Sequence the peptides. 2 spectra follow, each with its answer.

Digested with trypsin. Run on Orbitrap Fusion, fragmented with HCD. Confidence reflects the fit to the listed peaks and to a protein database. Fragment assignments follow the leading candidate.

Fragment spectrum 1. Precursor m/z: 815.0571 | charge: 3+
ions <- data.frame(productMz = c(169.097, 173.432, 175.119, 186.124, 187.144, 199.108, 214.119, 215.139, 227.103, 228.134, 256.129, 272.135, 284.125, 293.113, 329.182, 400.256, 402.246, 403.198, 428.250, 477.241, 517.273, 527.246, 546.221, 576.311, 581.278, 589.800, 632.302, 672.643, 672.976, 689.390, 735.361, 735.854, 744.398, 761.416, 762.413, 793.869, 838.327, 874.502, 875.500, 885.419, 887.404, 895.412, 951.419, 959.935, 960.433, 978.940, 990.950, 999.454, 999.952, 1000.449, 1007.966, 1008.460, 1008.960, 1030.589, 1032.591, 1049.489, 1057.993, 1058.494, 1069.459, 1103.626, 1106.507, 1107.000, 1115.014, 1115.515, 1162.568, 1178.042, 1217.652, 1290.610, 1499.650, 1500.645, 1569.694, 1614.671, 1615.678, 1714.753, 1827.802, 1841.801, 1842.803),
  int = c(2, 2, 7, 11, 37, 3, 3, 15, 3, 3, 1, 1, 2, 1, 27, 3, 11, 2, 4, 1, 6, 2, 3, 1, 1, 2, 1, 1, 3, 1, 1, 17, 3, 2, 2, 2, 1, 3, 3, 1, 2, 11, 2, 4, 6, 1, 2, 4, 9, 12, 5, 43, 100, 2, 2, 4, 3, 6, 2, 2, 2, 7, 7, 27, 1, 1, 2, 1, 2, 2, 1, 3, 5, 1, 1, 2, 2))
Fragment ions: 175.119 is y1, 186.124 is internal NV-CO, 187.144 is a2, 199.108 is internal PE-CO, 214.119 is internal NV, 215.139 is b2, 227.103 is internal PE, 228.134 is internal IN, 272.135 is y2-NH3, 284.125 is internal PEG, 293.113 is internal YE, 329.182 is b3, 400.256 is a4, 402.246 is y3, 428.250 is b4, 517.273 is y4, 546.221 is internal PEGFD, 589.800 is y9^2, 632.302 is y5, 735.854 is y11^2, 885.419 is y7-NH3, 895.412 is y14^2, 951.419 is y15-NH3^2, 959.935 is y15^2, 960.433 is y15^2 13C, 999.454 is y16-H2O^2, 999.952 is y16-NH3^2, 1000.449 is y16-NH3^2 13C, 1008.460 is y16^2, 1008.960 is y16^2 13C, 1049.489 is y17-NH3^2, 1057.993 is y17^2, 1058.494 is y17^2 13C, 1106.507 is y18-NH3^2, 1115.014 is y18^2, 1290.610 is y10-NH3
Candidate sequences:
  TINVPEGFDYELYNRN(deam)DINR [95%]

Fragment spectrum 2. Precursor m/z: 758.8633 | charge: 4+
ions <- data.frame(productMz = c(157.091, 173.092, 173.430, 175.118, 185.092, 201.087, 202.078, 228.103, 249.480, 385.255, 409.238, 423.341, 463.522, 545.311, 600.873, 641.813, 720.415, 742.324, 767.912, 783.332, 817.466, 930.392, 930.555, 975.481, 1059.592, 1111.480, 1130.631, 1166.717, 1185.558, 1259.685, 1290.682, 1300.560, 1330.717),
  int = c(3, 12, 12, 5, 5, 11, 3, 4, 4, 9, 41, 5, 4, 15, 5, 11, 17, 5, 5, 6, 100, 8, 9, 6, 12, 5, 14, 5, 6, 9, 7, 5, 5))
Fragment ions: 173.092 is a2, 175.118 is y1, 201.087 is b2, 385.255 is y3, 409.238 is y7^2, 720.415 is y6, 817.466 is y7, 930.392 is b9-H2O, 930.555 is y8, 1059.592 is y9, 1111.480 is b10, 1130.631 is y10, 1259.685 is y11, 1330.717 is y12
Candidate sequences:
  EAADQSM(ox)KAYESATTTAEAELPPTHPIR at M+1 [90%]